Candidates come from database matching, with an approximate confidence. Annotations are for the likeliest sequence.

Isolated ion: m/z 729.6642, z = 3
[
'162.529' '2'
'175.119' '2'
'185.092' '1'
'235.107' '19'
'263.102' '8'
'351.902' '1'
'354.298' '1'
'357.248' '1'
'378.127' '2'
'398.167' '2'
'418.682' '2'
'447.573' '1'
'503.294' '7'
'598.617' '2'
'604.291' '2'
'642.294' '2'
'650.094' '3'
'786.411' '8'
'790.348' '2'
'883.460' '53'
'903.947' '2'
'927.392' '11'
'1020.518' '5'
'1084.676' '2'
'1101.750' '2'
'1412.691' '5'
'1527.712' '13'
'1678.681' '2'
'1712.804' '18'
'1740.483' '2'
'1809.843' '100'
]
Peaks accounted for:
175.119 → y1
235.107 → a2
263.102 → b2
378.127 → b3
398.167 → internal-DPGQ
503.294 → y5
642.294 → y18 3+
786.411 → y8
883.460 → y9
1020.518 → y10
1412.691 → y13
1527.712 → y14
1712.804 → y16
1809.843 → y17
Match: DFDPGQDTYQHPPADGTGLR
Probability correct: 0.99
Modified residues: none
Theoretical neutral mass: 2185.9665 Da
Cleavages seen: 10 of 19
Order taken from the database: D1-F2, G5-Q6, T8-Q10, P13-D15, G16-L19

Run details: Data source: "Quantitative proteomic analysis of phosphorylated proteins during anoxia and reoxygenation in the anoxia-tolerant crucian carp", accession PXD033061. This sample is of Carassius carassius origin. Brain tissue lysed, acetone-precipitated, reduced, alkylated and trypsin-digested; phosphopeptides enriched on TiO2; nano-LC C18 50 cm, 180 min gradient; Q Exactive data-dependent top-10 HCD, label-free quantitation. The protein sample was treated with trypsin for digestion. Instrument for these spectra: Q Exactive.